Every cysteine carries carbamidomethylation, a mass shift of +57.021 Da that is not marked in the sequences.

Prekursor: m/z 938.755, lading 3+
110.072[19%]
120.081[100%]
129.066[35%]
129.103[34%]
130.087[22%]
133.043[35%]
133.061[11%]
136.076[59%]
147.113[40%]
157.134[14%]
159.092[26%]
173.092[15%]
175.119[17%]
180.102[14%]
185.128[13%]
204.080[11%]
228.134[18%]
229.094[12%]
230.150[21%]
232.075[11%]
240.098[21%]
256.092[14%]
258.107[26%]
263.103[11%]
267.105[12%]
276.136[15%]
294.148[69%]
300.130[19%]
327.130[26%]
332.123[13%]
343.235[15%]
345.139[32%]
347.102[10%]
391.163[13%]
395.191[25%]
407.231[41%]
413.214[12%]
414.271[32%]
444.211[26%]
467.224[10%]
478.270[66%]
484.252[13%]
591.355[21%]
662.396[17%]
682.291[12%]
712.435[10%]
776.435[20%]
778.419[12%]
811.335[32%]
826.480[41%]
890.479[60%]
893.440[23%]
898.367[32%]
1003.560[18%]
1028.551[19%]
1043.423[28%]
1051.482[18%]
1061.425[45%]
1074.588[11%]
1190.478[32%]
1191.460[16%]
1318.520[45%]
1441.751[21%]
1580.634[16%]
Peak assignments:
  147.113 y1 +K
  294.148 y2 +M[+15.9949]
  407.231 y3 +L
  478.270 y4 +A
  591.355 y5 +L
  662.396 y6 +A
  776.435 y7 +N
  890.479 y8 +N
  1003.560 y9 +I
  1074.588 y10 +A
  129.066 b2 +GA
  258.107 b3 +E
  682.291 b6 +WTH
  811.335 b7 +E
  898.367 b8 +S
  1061.425 b9 +Y
  1190.478 b10 +E
  1318.520 b11 +Q
  1580.634 b13 +FD
  129.103 y1-H2O
  130.087 y1-NH3
  230.150 y2-CH4SO
  276.136 y2-H2O
  343.235 y3-CH4SO
  414.271 y4-CH4SO
  712.435 y7-CH4SO
  826.480 y8-CH4SO
  240.098 b3-H2O
  1043.423 b9-H2O
  157.134 int. AI-CO
  185.128 int. AI
  204.080 int. CA-CO
  228.134 int. IN
  229.094 int. NN
  232.075 int. CA
  263.103 int. FD
  300.130 int. NNA
  347.102 int. DCA
  391.163 int. QFD
  413.214 int. AINN
  110.072 Imm-H
  120.081 Imm-F
  133.043 Imm-C(cam)
  136.076 Imm-Y
  159.092 Imm-W
Likeliest peptide: GAEWTHESYEQFDCAINNALALM[+15.9949]K
Assignment confidence: 0.99
Formula: C122H180N32O41S2
Explained intensity: 79%
Bonds covered: 19 of 23
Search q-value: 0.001
Stretches of unproven order: G1-A2, W4-H6, F12-D13

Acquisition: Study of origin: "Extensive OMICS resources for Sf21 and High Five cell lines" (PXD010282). Species listed for the study: Spodoptera frugiperda and Trichoplusia ni. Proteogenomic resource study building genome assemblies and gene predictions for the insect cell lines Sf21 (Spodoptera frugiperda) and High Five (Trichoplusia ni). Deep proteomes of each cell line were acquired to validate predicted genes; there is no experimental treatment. Sample details: strain: Sf21; material: cells; extract: tryptic peptides, high pH reversed-phase prefractionated; method: MaxQuant Andromeda peak list, HCD FTMS. Proteolytic enzyme: trypsin. These are deconvoluted peaks, so an ion of higher charge, the precursor included, can appear at its 1+ m/z.